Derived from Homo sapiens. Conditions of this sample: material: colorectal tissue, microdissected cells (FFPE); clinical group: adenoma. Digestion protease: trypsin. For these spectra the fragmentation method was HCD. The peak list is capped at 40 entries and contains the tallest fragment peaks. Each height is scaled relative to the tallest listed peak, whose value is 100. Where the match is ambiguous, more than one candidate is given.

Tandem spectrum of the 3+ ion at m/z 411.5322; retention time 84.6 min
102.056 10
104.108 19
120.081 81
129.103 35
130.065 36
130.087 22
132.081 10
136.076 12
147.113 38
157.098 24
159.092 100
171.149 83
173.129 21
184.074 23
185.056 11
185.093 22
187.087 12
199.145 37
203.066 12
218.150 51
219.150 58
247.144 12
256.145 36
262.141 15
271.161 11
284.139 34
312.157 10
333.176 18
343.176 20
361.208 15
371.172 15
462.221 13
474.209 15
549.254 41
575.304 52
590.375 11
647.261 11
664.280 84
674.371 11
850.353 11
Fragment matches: {"102.06": "E immonium", "129.10": "y1-18", "130.09": "y1-17", "147.11": "y1", "157.10": "internal SP-28", "159.09": "W immonium", "171.15": "a2", "185.06": "internal N[Deamidated]S-18", "185.09": "internal SP", "199.15": "b2", "203.07": "internal N[Deamidated]S", "218.15": "y2", "256.15": "internal PW-28", "284.14": "internal PW", "333.18": "y3", "371.17": "internal SPW", "462.22": "y4", "474.21": "y8(2+)", "549.25": "y5", "664.28": "y6", "850.35": "y7"}
Candidates, best first: {"VVSPWN[Deamidated]SEDAK": "99%"}
Monoisotopic mass: 1231.5721 Da | Error: +2.2 ppm | Bonds covered: 9 of 10 | Protein: Pyruvate dehydrogenase E1 component subunit beta, mitochondrial (PDHB, P11177) | Protein's organism: Homo sapiens | Stretches of unproven order: none